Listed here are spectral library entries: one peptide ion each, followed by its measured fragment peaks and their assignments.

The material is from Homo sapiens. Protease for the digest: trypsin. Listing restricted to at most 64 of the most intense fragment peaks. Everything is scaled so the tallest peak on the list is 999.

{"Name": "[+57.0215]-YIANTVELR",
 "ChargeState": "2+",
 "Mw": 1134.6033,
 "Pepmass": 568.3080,
 "mz": [116.663,141.981,215.103,216.145,234.144,234.168,239.115,249.156,259.624,261.160,277.153,280.162,287.128,287.652,289.155,300.178,306.165,306.178,334.174,335.176,353.613,361.211,382.903,398.954,405.214,417.241,417.260,418.250,423.291,428.252,443.236,447.167,477.729,480.204,484.271,517.325,537.295,547.336,558.415,558.804,565.298,586.687,602.293,618.358,619.263,627.284,666.395,680.326,687.336,705.389,721.441,730.306,731.407,731.449,733.420,784.424,802.444,805.426,853.232,860.411,897.461,897.526,915.527,954.444],
 "rel": [36,34,33,45,47,40,37,80,53,115,35,78,35,49,71,44,45,539,36,110,38,49,48,34,38,39,34,47,37,38,36,44,45,40,37,37,103,45,49,118,47,53,37,52,86,36,44,51,41,40,34,34,327,34,42,397,999,37,34,121,36,38,262,37],
 "assignment": ["","","","","","","","","","","","","","","","y(5)-H2O++","","a(2)+","b(2)+","","","","","","b(3)+","y(3)+","","","","","","","","","","","","","","","","","b(5)-H2O+","","","","","","","","","","y(6)+","","","y(7)-H2O+","y(7)+","","","","","y(8)-H2O+","y(8)+",""]}
How sure: fairly confident, 85%